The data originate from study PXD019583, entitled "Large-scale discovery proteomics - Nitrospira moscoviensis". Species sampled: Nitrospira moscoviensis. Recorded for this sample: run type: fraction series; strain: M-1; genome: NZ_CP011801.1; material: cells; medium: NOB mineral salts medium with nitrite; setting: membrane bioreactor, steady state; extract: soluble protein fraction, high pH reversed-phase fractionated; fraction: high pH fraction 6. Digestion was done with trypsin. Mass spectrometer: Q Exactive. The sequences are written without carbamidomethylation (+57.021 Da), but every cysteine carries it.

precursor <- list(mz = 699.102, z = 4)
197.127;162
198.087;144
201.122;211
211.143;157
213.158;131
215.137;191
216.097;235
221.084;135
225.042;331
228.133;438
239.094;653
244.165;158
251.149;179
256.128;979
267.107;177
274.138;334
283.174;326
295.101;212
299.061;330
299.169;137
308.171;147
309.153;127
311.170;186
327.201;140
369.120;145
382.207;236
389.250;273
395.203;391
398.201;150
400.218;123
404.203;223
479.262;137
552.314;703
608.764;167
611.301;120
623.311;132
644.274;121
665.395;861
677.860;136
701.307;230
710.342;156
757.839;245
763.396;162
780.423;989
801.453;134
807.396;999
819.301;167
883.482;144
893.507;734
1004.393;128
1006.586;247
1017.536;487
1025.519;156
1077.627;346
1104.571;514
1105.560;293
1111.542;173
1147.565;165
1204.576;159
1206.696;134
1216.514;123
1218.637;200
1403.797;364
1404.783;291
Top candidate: SSVINAGDGWHEHPTQALLDLYTIR [0.90]
Mods: none; Explained intensity: 40%; Backbone bonds with an ion: 11 of 24; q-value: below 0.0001; Species: Nitrospira moscoviensis; Observed mass: 2792.379 Da; Residues the ladder does not order: S1-V3, I4-A6, G7-D8, G9-H13, P14-Q16, T23-R25
What each peak is: b3-H2O 256.128 | b3 274.138 | internal INA 299.169 | internal VIN 327.201 | y6-NH3^2 382.207 | y3 389.250 | internal PTQA 398.201 | y4 552.314 | y5 665.395 | b20^3 710.342 | y6-NH3 763.396 | y6 780.423 | y7 893.507 | y8 1006.586 | y17^2 1025.519 | y9 1077.627 | y19^2 1111.542 | y12 1403.797
Likely interfering peptide: GGTLAVAGIHLSPIPSLDYGR, 3+, precursor 698.71. Ions: b3 216.097 | y3 395.203 | b5 400.218 | y5 623.311 | y7 807.396 | y9 1017.536 | y10 1104.571